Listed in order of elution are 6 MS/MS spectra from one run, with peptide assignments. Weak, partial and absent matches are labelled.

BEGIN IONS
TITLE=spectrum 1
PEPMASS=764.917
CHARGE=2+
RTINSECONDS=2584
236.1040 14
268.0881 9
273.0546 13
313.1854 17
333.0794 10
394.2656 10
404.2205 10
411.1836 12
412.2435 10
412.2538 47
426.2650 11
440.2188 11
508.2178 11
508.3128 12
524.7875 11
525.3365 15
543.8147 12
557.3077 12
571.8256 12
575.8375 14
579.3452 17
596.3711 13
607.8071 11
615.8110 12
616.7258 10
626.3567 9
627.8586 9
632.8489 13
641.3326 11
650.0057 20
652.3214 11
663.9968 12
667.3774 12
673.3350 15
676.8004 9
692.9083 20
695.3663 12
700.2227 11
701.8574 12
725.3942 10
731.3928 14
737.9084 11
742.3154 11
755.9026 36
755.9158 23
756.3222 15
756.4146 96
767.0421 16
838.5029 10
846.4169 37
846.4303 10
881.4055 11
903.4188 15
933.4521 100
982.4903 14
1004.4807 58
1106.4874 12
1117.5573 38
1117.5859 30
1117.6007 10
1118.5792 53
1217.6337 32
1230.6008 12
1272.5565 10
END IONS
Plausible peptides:
1) QALVLASN(+0.98)GADEVIK	0.90
Explained intensity: 32%; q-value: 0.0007; Stretches of unproven order: Q1-L3, G9-K15
Fragment ions: 313.1854 -> b3, 412.2538 -> b4, 508.3128 -> b5-NH3, 525.3365 -> b5, 579.3452 -> b6-NH3, 596.3711 -> b6, 731.3928 -> y7, 755.9158 -> precursor-H2O(2+), 846.4169 -> y8, 933.4521 -> y9, 1004.4807 -> y10, 1117.5859 -> y11

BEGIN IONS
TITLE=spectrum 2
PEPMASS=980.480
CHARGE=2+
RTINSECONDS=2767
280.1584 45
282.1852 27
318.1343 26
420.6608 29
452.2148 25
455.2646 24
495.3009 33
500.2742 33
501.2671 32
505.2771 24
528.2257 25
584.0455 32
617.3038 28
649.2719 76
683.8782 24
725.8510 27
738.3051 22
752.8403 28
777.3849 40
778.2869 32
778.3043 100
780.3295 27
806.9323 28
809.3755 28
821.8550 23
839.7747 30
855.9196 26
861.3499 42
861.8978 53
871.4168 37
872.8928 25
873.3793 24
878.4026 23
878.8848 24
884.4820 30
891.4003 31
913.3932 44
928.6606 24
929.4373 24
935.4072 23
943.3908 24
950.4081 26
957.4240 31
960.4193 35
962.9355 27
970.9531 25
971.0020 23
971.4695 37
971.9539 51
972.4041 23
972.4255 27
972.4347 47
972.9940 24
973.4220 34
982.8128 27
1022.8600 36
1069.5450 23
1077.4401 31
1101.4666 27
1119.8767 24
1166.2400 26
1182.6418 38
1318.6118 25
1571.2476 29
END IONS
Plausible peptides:
1) AGIVTAEQLDAIEANEGCR	0.35
Fragment ions: 495.3009 -> b6-H2O, 649.2719 -> y6, 778.3043 -> y7, 873.3793 -> y8-H2O, 891.4003 -> y8, 971.4695 -> precursor-H2O(2+), 971.9539 -> precursor-NH3(2+), 1069.5450 -> b11, 1182.6418 -> b12, 1318.6118 -> y12

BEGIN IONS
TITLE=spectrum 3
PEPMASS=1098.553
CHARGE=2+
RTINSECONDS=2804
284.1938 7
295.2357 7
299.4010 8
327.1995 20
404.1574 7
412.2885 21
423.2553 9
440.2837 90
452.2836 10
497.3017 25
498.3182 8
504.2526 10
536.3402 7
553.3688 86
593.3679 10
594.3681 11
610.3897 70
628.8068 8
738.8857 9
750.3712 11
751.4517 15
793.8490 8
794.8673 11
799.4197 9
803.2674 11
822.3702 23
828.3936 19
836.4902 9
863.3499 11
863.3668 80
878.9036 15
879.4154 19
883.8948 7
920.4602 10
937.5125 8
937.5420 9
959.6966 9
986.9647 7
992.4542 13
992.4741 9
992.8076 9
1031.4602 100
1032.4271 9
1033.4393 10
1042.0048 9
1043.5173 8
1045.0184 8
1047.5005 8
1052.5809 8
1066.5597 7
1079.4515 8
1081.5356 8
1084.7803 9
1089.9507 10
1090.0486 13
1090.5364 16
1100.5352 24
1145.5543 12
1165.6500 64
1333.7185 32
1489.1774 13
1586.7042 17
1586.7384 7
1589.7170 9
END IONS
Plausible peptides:
1) IINVIGPETDIPAPDM(+15.99)NTGGR	0.90
2) IINVIGPETDIPAP(+15.99)DMNTGGR	0.10
Too few site-determining ions to place the modification firmly.
Explained intensity: 62%; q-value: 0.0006; Stretches of unproven order: I2-V4, P7-E8, P12-A13, P14-M16, N17-R21
Fragment ions for the first candidate: 327.1995 -> int. INV, 412.2885 -> a4, 423.2553 -> b4-NH3, 440.2837 -> b4, 504.2526 -> y5, 536.3402 -> b5-NH3, 553.3688 -> b5, 593.3679 -> b6-NH3, 610.3897 -> b6, 793.8490 -> y15(2+), 822.3702 -> y16(2+), 836.4902 -> b8, 863.3668 -> y8, 878.9036 -> y17(2+), 937.5420 -> b9, 1031.4602 -> y10, 1042.0048 -> y20(2+), 1052.5809 -> b10, 1090.0486 -> precursor-NH3(2+), 1165.6500 -> b11, 1333.7185 -> b13, 1586.7042 -> y15

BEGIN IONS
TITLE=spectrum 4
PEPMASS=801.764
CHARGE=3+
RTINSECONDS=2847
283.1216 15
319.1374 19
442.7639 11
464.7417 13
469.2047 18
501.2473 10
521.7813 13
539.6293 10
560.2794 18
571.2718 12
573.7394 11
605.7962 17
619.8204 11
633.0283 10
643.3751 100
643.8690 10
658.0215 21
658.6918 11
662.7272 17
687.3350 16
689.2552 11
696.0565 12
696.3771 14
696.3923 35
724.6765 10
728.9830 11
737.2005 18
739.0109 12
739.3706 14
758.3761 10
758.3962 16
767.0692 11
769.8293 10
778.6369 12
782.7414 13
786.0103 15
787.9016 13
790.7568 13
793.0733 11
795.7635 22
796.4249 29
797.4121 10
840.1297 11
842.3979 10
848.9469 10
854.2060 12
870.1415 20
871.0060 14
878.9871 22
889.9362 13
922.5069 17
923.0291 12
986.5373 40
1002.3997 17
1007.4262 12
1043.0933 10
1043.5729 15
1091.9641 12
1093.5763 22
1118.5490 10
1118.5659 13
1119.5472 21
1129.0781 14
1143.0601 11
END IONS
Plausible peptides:
1) NGFIQSLKDDPSVSK(+14.02)EILAEAK	0.15
2) NGFIQSLKDDPSVSKEILAE(+14.02)AK	0.10
3) NGFIQSLKDDPSVSKE(+14.02)ILAEAK	0.10
Too few site-determining ions to place the modification firmly.
Fragment ions for the first candidate: 319.1374 -> b3, 560.2794 -> b5, 643.3751 -> y12(2+), 758.3962 -> y14(2+), 795.7635 -> precursor-H2O(3+), 878.9871 -> y16(2+), 922.5069 -> y17(2+), 986.5373 -> y18(2+), 1043.0933 -> y19(2+), 1093.5763 -> b20(2+), 1118.5490 -> b10, 1129.0781 -> b21(2+)

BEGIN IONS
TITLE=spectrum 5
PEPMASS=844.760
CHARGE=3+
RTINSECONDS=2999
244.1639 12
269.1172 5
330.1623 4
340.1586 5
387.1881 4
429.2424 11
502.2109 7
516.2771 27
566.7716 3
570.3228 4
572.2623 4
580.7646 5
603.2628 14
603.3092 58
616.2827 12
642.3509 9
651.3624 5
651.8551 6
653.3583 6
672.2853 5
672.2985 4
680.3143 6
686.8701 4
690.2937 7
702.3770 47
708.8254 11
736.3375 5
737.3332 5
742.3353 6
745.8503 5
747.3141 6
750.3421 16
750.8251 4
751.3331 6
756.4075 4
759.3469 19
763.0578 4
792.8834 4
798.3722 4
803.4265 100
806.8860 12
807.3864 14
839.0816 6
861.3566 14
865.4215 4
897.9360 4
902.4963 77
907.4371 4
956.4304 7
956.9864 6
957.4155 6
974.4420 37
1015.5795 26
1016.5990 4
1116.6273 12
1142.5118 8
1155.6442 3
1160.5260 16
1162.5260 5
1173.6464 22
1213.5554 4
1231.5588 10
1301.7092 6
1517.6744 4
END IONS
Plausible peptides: unidentified

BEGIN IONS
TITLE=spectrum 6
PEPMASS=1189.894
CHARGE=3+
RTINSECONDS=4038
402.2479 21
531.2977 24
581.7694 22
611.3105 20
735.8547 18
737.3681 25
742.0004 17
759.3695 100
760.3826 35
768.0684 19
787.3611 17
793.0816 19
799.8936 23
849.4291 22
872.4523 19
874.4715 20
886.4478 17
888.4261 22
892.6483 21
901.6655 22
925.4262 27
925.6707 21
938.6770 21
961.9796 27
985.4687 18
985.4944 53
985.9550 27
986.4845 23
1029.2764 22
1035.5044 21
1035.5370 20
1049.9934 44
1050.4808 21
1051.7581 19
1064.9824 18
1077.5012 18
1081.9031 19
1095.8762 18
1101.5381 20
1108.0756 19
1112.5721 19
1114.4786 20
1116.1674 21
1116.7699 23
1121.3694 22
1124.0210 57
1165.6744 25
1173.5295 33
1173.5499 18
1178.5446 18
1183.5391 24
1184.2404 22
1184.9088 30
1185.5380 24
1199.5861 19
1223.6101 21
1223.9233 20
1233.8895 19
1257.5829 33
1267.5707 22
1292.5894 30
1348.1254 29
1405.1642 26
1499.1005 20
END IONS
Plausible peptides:
1) TPEVTC(+57.02)VVVDVSQDDPEVQFTWYINNEQVR picked at isotope +1	0.60
2) TPEVTC(+57.02)VVVDVSQ(+0.98)DDPEVQFTWYINNEQVR	0.10
Fragment ions for the first candidate: 402.2479 -> y3, 531.2977 -> y4, 611.3105 -> y9(2+), 759.3695 -> y6, 787.3611 -> b7, 872.4523 -> y7, 886.4478 -> b8, 961.9796 -> y15(2+), 985.4944 -> b9, 1035.5370 -> y8, 1183.5391 -> precursor-H2O(3+), 1199.5861 -> b11

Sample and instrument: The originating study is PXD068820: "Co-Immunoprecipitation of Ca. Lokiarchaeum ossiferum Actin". In terms of species, the sample is from Candidatus Lokiarchaeum ossiferum. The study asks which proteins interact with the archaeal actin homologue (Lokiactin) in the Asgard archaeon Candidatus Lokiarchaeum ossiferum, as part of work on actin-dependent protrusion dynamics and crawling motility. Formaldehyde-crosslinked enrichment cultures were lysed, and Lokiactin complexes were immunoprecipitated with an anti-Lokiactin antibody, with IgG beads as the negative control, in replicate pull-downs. The sample: material: formaldehyde-crosslinked cell lysate; treatment: anti-Lokiactin antibody pull-down; extract: immunoprecipitation, on-bead digest. The digest was prepared with trypsin. MS/MS acquired on timsTOF HT.